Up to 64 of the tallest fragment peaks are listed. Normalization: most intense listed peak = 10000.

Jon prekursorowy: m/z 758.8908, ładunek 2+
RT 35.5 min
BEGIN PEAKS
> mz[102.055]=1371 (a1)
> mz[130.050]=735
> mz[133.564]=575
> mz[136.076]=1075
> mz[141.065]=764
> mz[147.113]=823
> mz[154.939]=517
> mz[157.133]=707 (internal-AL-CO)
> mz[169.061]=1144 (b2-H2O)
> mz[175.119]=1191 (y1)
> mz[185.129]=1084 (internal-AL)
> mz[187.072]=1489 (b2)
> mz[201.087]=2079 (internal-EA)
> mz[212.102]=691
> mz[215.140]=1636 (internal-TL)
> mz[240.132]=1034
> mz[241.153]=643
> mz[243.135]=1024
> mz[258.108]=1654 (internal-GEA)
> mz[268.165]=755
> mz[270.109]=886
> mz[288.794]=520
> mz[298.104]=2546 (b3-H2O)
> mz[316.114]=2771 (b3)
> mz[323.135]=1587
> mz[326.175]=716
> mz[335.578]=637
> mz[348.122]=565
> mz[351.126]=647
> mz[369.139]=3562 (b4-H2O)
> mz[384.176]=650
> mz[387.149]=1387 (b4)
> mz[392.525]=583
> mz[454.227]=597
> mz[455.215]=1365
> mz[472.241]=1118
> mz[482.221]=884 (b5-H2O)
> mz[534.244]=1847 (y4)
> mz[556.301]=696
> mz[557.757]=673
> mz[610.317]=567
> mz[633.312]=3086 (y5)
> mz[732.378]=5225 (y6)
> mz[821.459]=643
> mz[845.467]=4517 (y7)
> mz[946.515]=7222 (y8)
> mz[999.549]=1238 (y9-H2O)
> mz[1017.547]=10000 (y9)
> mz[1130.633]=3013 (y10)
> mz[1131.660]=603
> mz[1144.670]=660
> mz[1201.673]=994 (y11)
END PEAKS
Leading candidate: EGEALATLVVNNMR (99%)
Mods: none | Chemical formula: C63H109N19O22S | Theoretical neutral mass: 1515.7715 Da | Intensity explained: 73% | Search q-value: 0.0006 | Precursor neutral mass: 1515.767 Da | Cleavage: one end was not made by the enzyme

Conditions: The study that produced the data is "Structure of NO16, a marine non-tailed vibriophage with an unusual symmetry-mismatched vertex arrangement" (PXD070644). The study's record names Vibrio anguillarum and Elsinorevirus NO16. The sample: material: SDS-PAGE gel band (60 kDa) of purified phage preparation; extract: in-gel trypsin digestion. Digestion protease: trypsin. The fragmentation method was HCD, and the measurements were made on Orbitrap Exploris 240.